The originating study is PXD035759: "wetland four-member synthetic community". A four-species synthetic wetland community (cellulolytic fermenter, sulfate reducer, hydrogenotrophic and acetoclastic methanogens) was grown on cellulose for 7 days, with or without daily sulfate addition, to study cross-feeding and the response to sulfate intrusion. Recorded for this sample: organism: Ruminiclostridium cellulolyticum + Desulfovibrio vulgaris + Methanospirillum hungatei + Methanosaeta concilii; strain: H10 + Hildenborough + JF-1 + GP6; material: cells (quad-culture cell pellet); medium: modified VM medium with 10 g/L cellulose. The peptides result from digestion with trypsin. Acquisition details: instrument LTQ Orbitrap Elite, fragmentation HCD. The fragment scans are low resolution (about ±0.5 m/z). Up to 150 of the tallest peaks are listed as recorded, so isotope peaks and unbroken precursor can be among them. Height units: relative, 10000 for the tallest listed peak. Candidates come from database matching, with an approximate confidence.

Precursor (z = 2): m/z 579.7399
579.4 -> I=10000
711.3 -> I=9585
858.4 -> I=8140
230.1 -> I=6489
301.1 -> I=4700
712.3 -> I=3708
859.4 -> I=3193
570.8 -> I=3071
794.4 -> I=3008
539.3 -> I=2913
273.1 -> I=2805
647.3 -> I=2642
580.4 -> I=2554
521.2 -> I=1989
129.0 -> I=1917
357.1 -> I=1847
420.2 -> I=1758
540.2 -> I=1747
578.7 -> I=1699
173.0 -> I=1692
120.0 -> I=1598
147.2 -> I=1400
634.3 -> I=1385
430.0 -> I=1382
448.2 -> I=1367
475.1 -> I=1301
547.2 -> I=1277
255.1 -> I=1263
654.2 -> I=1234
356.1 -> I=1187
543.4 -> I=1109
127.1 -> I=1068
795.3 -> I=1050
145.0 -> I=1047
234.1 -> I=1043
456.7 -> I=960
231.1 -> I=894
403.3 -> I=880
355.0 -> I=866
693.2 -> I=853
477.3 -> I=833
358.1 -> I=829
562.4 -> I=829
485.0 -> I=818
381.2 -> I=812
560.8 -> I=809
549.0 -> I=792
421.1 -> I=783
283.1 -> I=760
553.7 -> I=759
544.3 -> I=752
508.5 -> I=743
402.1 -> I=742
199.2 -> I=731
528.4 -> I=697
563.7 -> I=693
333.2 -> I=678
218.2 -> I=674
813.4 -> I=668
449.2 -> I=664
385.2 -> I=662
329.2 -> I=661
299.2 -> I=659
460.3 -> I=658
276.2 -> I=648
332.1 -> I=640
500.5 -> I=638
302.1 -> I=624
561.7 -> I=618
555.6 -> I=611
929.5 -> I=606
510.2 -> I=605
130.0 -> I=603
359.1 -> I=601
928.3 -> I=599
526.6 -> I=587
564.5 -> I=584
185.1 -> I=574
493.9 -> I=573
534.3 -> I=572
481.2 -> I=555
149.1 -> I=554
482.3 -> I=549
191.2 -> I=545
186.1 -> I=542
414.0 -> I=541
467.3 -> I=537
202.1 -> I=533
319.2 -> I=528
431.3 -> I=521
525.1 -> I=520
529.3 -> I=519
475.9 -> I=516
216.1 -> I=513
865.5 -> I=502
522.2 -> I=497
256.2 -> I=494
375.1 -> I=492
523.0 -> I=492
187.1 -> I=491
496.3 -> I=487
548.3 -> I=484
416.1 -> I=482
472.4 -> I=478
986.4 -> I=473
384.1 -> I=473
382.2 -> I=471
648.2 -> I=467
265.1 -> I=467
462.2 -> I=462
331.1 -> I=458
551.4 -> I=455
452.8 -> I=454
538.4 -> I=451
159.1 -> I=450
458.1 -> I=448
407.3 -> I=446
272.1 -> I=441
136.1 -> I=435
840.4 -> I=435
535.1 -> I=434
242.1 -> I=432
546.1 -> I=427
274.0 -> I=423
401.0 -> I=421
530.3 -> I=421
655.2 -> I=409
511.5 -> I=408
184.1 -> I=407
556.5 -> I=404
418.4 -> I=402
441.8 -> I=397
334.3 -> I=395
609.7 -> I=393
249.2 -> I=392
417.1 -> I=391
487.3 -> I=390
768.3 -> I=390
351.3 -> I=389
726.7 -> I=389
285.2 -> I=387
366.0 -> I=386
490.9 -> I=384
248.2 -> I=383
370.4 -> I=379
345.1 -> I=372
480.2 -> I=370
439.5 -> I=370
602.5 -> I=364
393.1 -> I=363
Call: DGGAFGDGTM(ox)SK - 99%
Modified residues: oxidation on M10; Monoisotopic mass: 1157.4659 Da; Mass error: -0.6 ppm; Explained intensity: 40%; Bonds covered: 9 of 11; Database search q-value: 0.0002; Source protein: Cellulosome anchoring protein cohesin region (Ccel_0728, B8I7V0); Position in protein: 401-412; Species: Ruminiclostridium cellulolyticum; Neutral mass: 1157.465 Da; Order not fixed by the main ion series: D1-G2, G8-T9
Peak assignments: 147.2 = y1, 234.1 = y2, 381.2 = y3, 539.3 = y5, 654.2 = y6, 711.3 = y7, 356.1 = y7^2, 858.4 = y8, 430.0 = y8^2, 929.5 = y9, 986.4 = y10, 173.0 = b2, 230.1 = b3, 301.1 = b4, 448.2 = b5, 840.4 = y8-H2O, 487.3 = b6-H2O, 145.0 = a2, 202.1 = a3, 273.1 = a4, 420.2 = a5, 477.3 = a6, 570.8 = prec-H2O^2, 120.0 = Imm-F, 655.2 = y6 iso1, 712.3 = y7 iso1, 859.4 = y8 iso1